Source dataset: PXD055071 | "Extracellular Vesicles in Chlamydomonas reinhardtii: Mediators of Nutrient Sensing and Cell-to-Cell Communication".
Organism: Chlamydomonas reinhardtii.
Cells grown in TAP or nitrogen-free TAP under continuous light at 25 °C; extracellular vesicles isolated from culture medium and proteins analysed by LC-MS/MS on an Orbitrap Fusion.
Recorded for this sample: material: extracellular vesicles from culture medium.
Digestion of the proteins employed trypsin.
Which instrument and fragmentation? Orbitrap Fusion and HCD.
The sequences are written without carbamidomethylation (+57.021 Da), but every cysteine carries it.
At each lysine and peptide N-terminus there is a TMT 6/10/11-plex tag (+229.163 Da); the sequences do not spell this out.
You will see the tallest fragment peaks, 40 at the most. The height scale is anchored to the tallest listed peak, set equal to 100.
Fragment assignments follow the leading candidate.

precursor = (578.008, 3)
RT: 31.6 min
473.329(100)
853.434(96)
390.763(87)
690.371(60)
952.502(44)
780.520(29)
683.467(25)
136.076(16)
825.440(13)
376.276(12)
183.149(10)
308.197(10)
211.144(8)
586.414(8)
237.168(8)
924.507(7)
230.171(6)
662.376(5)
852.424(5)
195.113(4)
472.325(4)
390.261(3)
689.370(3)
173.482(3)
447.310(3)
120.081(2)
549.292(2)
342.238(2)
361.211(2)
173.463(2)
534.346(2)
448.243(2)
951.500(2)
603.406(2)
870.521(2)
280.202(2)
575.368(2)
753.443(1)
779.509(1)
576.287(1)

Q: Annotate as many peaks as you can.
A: y1 = 376.276; y2 = 473.329; y2^2 = 237.168; y3 = 586.414; y4 = 683.467; y4^2 = 342.238; y5 = 780.520; y5^2 = 390.763; b1 = 361.211; b2 = 448.243; b4 = 690.371; b5 = 853.434; b6 = 952.502; a3 = 549.292; a4 = 662.376; a5 = 825.440; a6 = 924.507; int(PI-28) = 183.149; int(PP) = 195.113; int(PI) = 211.144; int(PPI) = 308.197; imm. Y = 136.076; whole tag = 230.171

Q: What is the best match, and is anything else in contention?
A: MSELYVPPIPK
Certainty: 99%

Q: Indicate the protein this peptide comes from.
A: Uncharacterized protein (CHLRE_16g685573v5, A8JBB0), residues 345 to 355.

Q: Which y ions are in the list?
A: y1, y2, y3, y4 and y5.

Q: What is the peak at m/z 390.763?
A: m/z 390.763 is identified as y5^2, representing the last 5 residues (PPIPK), charge 2+.

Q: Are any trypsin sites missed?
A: None.